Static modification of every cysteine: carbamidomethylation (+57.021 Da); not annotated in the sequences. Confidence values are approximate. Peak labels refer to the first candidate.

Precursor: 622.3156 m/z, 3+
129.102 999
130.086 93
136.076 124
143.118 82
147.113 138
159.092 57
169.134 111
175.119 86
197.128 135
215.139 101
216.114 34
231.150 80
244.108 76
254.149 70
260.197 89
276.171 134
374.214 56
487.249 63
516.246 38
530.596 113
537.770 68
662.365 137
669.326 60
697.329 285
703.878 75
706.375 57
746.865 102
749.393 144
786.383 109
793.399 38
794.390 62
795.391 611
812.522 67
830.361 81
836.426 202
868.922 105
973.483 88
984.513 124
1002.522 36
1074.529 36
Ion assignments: 175.119 y(1); 662.365 y(5); 749.393 y(6); 836.426 y(7); 973.483 y(8); 487.249 y(8)^2; 1074.529 y(9); 537.770 y(9)^2; 697.329 y(12)^2; 746.865 y(13)^2; 795.391 y(14)^2; 530.596 y(14)^3; 868.922 y(15)^2; 276.171 b(2); 786.383 y(14)-H2O^2; 169.134 int. PV-CO; 197.128 int. PV; 254.149 int. PVG; 516.246 int. PVGFD; 136.076 immonium Y
Putative IDs:
1. KFPVGFDTHSSPVQYR (confidence 99%)
Precursor mass error: -1.0 ppm; Backbone bonds with an ion: 10 of 15; Protein match: MRH domain-containing protein (NEMVEDRAFT_v1g238581, A7RIP3); Species: Nematostella vectensis; Neutral mass: 1863.925 Da; Order taken from the database: G5-D7, P12-Y15

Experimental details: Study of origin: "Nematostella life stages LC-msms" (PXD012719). The origin of the sample is Nematostella vectensis. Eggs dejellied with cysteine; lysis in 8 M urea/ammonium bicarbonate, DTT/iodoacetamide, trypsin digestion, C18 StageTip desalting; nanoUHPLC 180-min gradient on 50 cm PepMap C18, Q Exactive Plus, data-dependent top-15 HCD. Peptides were generated by digestion with trypsin. Fragmentation mode: HCD.